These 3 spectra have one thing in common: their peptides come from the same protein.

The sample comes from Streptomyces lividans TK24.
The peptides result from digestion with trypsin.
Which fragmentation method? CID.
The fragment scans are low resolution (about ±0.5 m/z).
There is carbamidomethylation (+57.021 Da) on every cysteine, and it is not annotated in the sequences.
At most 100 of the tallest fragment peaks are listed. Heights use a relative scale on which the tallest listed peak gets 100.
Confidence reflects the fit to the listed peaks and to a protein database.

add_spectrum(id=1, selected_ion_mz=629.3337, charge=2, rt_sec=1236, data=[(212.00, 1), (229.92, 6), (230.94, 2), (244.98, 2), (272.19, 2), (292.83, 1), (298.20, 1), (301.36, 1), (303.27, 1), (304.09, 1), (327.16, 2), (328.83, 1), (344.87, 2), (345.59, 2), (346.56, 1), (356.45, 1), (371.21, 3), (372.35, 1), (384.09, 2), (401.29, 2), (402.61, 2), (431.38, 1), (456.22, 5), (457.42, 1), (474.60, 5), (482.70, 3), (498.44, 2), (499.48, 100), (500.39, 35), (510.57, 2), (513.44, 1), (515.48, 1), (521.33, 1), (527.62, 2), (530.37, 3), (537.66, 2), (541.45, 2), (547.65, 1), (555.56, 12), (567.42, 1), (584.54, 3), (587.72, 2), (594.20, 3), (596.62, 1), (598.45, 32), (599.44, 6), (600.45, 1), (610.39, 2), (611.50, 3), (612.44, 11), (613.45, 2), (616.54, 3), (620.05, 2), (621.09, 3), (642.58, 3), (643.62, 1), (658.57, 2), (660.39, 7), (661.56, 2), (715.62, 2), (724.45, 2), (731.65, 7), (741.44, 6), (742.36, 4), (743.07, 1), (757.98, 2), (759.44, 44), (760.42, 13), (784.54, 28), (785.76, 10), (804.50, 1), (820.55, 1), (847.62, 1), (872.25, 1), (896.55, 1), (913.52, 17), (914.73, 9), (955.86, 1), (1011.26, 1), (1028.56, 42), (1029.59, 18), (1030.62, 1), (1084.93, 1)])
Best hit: TKDEWVPVQR (0.99)
Fragment ions: b4-H2O (456.22) | b4-H2O isotope (457.42) | y4 (499.48) | y4 isotope (500.39) | y5 (598.45) | y5 isotope (599.44) | b5 (660.39) | b5 isotope (661.56) | b6-H2O (741.44) | b6 (759.44) | b6 isotope (760.42) | y6 (784.54) | y7 (913.52) | y8 (1028.56) | y8 isotope (1029.59)

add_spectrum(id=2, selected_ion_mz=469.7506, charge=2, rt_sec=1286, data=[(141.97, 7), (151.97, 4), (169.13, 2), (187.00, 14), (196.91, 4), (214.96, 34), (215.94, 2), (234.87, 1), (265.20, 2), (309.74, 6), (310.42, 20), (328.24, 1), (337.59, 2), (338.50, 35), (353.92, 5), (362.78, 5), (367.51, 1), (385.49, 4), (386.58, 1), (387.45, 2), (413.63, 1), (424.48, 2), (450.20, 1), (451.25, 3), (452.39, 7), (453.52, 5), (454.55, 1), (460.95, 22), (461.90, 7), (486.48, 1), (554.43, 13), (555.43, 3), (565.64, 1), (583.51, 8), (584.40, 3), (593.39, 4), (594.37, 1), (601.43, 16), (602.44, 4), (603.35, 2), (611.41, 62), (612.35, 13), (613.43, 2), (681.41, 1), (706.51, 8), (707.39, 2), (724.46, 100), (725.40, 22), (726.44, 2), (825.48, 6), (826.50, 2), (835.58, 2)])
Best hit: LTIGTDYR (0.99)
Fragment ions: b2 (214.96) | b3-H2O (310.42) | y2 (338.50) | y6++ (362.78) | b4 (385.49) | b4 isotope (386.58) | p-H2O++ (460.95) | y4 (554.43) | y4 isotope (555.43) | b6-H2O (583.51) | b6-H2O isotope (584.40) | y5-H2O (593.39) | b6 (601.43) | b6 isotope (602.44) | y5 (611.41) | y5 isotope (612.35) | y6-H2O (706.51) | y6 (724.46) | y6 isotope (725.40) | y7 (825.48) | y7 isotope (826.50)

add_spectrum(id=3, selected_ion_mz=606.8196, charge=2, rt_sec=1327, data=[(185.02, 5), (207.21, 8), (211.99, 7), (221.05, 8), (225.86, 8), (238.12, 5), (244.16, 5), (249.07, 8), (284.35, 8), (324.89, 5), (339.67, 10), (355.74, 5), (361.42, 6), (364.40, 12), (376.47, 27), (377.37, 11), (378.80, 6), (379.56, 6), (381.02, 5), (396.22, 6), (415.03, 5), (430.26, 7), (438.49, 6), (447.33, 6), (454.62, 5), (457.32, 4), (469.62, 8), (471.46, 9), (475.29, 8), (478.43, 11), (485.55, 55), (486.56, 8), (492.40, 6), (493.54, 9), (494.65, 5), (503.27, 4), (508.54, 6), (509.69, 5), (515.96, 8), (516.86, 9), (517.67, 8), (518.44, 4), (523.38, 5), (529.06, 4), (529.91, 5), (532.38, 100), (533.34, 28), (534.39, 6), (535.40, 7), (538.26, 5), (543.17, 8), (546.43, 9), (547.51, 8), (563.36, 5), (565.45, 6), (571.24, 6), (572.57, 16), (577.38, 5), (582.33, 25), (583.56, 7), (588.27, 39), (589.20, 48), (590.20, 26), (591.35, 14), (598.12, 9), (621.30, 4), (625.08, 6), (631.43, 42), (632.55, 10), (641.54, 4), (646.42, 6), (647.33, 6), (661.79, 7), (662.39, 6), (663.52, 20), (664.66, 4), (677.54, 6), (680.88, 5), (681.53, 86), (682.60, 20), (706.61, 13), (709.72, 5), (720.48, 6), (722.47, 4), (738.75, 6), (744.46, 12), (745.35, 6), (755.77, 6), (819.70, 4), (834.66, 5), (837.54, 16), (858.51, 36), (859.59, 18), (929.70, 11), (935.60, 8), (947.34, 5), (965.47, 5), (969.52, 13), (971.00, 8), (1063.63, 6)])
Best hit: DGAPQLVGVNSR (0.99)
Fragment ions: b3 (244.16) | y4-H2O (457.32) | y4 (475.29) | y9++ (485.55) | y5 (532.38) | y5 isotope (533.34) | b6 (582.33) | p-H2O++ (598.12) | y6 (631.43) | y6 isotope (632.55) | b7-H2O (663.52) | b7-H2O isotope (664.66) | b7 (681.53) | b7 isotope (682.60) | b8-H2O (720.48) | y7 (744.46) | y7 isotope (745.35) | b9 (837.54) | y9 (969.52)

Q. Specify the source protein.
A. Hydrolase (SLIV_07590, A0ABN4DRY3).

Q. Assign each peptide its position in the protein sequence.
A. LTIGTDYR (48-55), TKDEWVPVQR (159-168), DGAPQLVGVNSR (207-218).

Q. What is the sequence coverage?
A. Residues covered: 30; residues in the protein: 507; coverage: 6%.